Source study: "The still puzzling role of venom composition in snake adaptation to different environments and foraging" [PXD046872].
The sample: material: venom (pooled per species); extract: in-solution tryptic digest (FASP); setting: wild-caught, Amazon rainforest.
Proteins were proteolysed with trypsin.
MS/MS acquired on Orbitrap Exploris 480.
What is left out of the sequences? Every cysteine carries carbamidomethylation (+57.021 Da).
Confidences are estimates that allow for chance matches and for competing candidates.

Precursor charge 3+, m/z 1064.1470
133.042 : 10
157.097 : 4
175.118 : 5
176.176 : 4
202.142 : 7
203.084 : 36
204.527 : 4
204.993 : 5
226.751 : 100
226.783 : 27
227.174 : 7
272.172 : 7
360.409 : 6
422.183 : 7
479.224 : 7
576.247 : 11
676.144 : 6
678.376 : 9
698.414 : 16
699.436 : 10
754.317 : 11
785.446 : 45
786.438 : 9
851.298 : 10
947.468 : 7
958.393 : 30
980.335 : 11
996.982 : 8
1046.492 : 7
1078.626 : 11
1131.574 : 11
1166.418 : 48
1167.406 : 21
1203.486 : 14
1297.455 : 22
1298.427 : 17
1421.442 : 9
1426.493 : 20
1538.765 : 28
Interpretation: LRTDIVSPPVCGNELLEMGEECDCGSPR
Chance of being right: 90%
Elemental formula: C129H212N38O48S4
Calculated mass: 3189.4199 Da
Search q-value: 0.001
Protein: Snake venom metalloproteinase (A0A1L8D5X6)
Termini: one end was not made by the enzyme
Annotated peaks:
133.042 : 10 <immonium C(cam)>
157.097 : 4 <?>
175.118 : 5 <y1>
176.176 : 4 <?>
202.142 : 7 <?>
203.084 : 36 <?>
204.527 : 4 <?>
204.993 : 5 <?>
226.751 : 100 <?>
226.783 : 27 <?>
227.174 : 7 <?>
272.172 : 7 <y2>
360.409 : 6 <?>
422.183 : 7 <?>
479.224 : 7 <?>
576.247 : 11 <y5>
676.144 : 6 <?>
678.376 : 9 <?>
698.414 : 16 <b6>
699.436 : 10 <?>
754.317 : 11 <?>
785.446 : 45 <b7>
786.438 : 9 <?>
851.298 : 10 <y7>
947.468 : 7 <b17^2>
958.393 : 30 <?>
980.335 : 11 <y8>
996.982 : 8 <?>
1046.492 : 7 <?>
1078.626 : 11 <b10>
1131.574 : 11 <?>
1166.418 : 48 <y10>
1167.406 : 21 <?>
1203.486 : 14 <y21^2>
1297.455 : 22 <y11>
1298.427 : 17 <?>
1421.442 : 9 <?>
1426.493 : 20 <y12>
1538.765 : 28 <b14>